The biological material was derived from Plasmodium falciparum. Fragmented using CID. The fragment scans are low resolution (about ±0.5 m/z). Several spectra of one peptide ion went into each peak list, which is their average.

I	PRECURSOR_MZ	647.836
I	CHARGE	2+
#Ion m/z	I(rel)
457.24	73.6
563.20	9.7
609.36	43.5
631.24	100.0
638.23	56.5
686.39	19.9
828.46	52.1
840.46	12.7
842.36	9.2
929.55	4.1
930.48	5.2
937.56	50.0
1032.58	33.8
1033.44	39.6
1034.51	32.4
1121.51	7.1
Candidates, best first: {"DELVTQFISSR": 0.90}
Calculated mass: 1293.6565 Da; Backbone bonds with an ion: 4 of 10; Stretches of unproven order: D1-L3, T5-Q6, F7-S9, S10-R11
Peak labels: y5 609.36, y8 937.56, b4 457.24, b6 686.39, b9 1033.44, b8-17 929.55, b9 iso1 1034.51